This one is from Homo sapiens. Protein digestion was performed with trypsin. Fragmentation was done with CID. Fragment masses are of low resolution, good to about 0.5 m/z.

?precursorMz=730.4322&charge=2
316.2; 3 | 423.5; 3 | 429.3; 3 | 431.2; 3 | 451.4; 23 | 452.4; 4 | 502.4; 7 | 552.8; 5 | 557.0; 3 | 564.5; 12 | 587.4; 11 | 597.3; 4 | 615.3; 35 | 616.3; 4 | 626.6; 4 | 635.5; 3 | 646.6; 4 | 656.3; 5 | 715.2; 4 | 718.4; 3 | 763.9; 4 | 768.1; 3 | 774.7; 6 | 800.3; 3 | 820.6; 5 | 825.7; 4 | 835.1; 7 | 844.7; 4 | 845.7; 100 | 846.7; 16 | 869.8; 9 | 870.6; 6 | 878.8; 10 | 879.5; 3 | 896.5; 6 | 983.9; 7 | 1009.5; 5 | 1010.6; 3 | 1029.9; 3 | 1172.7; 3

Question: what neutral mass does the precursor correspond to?
Computed: 1458.850 Da. Method: (m/z − 1.00728) × 2.

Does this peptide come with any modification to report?
The answer is yes: a TMTpro tag on K10.

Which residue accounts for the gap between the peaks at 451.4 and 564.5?
The step is 113.1; leucine or isoleucine (L/I) has residue mass 113.1 and matches it.

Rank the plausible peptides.
WEDAIPLALK(tmtpro) (99%)

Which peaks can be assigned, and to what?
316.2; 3 [b2] | 423.5; 3 [y5++] | 429.3; 3 [?] | 431.2; 3 [b3] | 451.4; 23 [y1] | 452.4; 4 [y1 iso1] | 502.4; 7 [b4] | 552.8; 5 [?] | 557.0; 3 [?] | 564.5; 12 [y2] | 587.4; 11 [a5] | 597.3; 4 [b5-H2O] | 615.3; 35 [b5] | 616.3; 4 [b5 iso1] | 626.6; 4 [?] | 635.5; 3 [y3] | 646.6; 4 [?] | 656.3; 5 [?] | 715.2; 4 [?] | 718.4; 3 [?] | 763.9; 4 [?] | 768.1; 3 [?] | 774.7; 6 [?] | 800.3; 3 [?] | 820.6; 5 [?] | 825.7; 4 [?] | 835.1; 7 [?] | 844.7; 4 [?] | 845.7; 100 [y5] | 846.7; 16 [y5 iso1] | 869.8; 9 [?] | 870.6; 6 [?] | 878.8; 10 [?] | 879.5; 3 [?] | 896.5; 6 [b8] | 983.9; 7 [?] | 1009.5; 5 [b9] | 1010.6; 3 [b9 iso1] | 1029.9; 3 [y7] | 1172.7; 3 [?]

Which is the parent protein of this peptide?
Leukotriene A-4 hydrolase (LTA4H, P09960), residues 548 to 557.